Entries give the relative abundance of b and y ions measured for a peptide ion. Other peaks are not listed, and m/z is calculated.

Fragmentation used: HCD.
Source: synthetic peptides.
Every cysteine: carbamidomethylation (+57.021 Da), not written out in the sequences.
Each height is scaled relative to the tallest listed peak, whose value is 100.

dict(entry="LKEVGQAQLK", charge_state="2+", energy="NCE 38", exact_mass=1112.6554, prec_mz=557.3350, ms2=[(147.1128, 33, "y1"), (242.1863, 74, "b2"), (260.1969, 38, "y2"), (294.1792, 1, "y5²⁺"), (363.7109, 2, "b7²⁺"), (371.2289, 100, "b3"), (388.2554, 32, "y3"), (427.7402, 1, "b8²⁺"), (459.2926, 54, "y4"), (470.2973, 8, "b4"), (500.7929, 48, "y9²⁺"), (587.3511, 9, "y5"), (644.3726, 89, "y6"), (655.3774, 3, "b6"), (726.4145, 10, "b7"), (743.4410, 74, "y7"), (854.4730, 33, "b8"), (872.4836, 98, "y8"), (967.5571, 1, "b9"), (1000.5786, 6, "y9")])

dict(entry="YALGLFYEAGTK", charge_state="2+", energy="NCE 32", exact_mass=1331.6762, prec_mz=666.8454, ms2=[(147.1128, 5, "y1"), (235.1077, 100, "b2"), (248.1605, 5, "y2"), (305.1819, 18, "y3"), (348.1918, 5, "b3"), (376.2191, 37, "y4"), (405.2133, 15, "b4"), (408.2003, 1, "y7²⁺"), (464.7424, 1, "y8²⁺"), (505.2617, 20, "y5"), (518.2973, 1, "b5"), (549.7951, 1, "y10²⁺"), (665.3657, 1, "b6"), (668.3250, 38, "y6"), (815.3934, 58, "y7"), (928.4775, 16, "y8"), (985.4989, 62, "y9"), (1098.5830, 32, "y10"), (1169.6201, 9, "y11")])

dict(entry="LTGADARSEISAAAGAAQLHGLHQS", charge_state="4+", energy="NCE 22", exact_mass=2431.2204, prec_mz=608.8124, ms2=[(215.1390, 23, "b2"), (234.1084, 1, "y2"), (272.1605, 1, "b3"), (343.1976, 2, "b4"), (371.1674, 1, "y3"), (444.5653, 1, "y14³⁺"), (451.2223, 3, "b9²⁺"), (458.2245, 2, "b5"), (473.5760, 1, "y15³⁺"), (495.7594, 1, "y9²⁺"), (507.7644, 4, "b10²⁺"), (511.2707, 1, "y16³⁺"), (531.2780, 2, "y10²⁺"), (541.2729, 2, "y5"), (551.2804, 4, "b11²⁺"), (559.7887, 14, "y11²⁺"), (586.7990, 4, "b12²⁺"), (595.3073, 15, "y12²⁺"), (622.3175, 5, "b13²⁺"), (630.8258, 14, "y13²⁺"), (631.3256, 9, "b20³⁺"), (635.3293, 1, "y19³⁺"), (657.8361, 3, "b14²⁺"), (659.0083, 9, "y20³⁺"), (666.3444, 7, "y14²⁺"), (678.3318, 3, "y6"), (697.3506, 5, "y21³⁺"), (709.8604, 12, "y15²⁺"), (721.0297, 4, "y22³⁺"), (733.7137, 1, "b23³⁺"), (740.0368, 100, "y23³⁺"), (766.4024, 2, "y16²⁺"), (773.7194, 34, "y24³⁺"), (901.4374, 4, "b9"), (1014.5214, 2, "b10")])

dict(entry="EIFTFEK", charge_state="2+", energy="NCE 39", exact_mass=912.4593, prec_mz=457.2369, ms2=[(147.1128, 100, "y1"), (243.1339, 10, "b2"), (276.1554, 94, "y2"), (390.2024, 8, "b3"), (423.2238, 88, "y3"), (524.2715, 71, "y4"), (671.3399, 33, "y5")])

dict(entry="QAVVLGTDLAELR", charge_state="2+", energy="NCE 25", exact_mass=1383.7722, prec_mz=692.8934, ms2=[(175.1190, 2, "y1"), (200.1030, 19, "b2"), (288.2030, 5, "y2"), (299.1714, 40, "b3"), (398.2398, 19, "b4"), (417.2456, 3, "y3"), (488.2827, 5, "y4"), (511.3239, 11, "b5"), (543.8113, 4, "y10²⁺"), (568.3453, 2, "b6"), (593.3455, 1, "y11²⁺"), (601.3668, 6, "y5"), (669.3930, 1, "b7"), (716.3937, 9, "y6"), (784.4199, 1, "b8"), (817.4414, 14, "y7"), (874.4629, 100, "y8"), (897.5040, 1, "b9"), (968.5411, 1, "b10"), (987.5469, 65, "y9"), (1086.6154, 47, "y10"), (1185.6837, 22, "y11"), (1256.7208, 2, "y12")])

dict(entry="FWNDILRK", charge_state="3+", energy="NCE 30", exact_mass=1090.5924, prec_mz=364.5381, ms2=[(147.1128, 6, "y1"), (208.6526, 2, "y3²⁺"), (265.1947, 15, "y4²⁺"), (303.2139, 20, "y2"), (322.7081, 8, "y5²⁺"), (334.1550, 25, "b2"), (379.7296, 20, "y6²⁺"), (416.2980, 100, "y3"), (448.1979, 6, "b3"), (472.7693, 12, "y7²⁺"), (529.3820, 45, "y4"), (563.2249, 11, "b4"), (644.4090, 58, "y5"), (758.4519, 66, "y6")])

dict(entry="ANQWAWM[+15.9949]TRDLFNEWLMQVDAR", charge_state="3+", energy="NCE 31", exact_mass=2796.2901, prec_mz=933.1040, ms2=[(175.1190, 58, "y1"), (186.0873, 28, "b2"), (246.1561, 100, "y2"), (314.1459, 38, "b3"), (500.2252, 19, "b4"), (571.2623, 24, "b5"), (588.3100, 34, "y5"), (719.3505, 88, "y6"), (832.4346, 71, "y7"), (1018.5139, 32, "y8"), (1020.9851, 16, "y16²⁺"), (1114.0248, 32, "y17²⁺"), (1147.5564, 17, "y9"), (1149.5433, 45, "y18²⁺"), (1242.5830, 23, "y19²⁺"), (1408.6678, 14, "y11")])

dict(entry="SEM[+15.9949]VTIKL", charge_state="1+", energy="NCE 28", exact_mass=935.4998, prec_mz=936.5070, ms2=[(260.1969, 94, "y2"), (364.1173, 87, "b3"), (373.2809, 55, "y3"), (463.1857, 68, "b4"), (474.3286, 79, "y4"), (564.2334, 100, "b5"), (720.4324, 49, "y6")])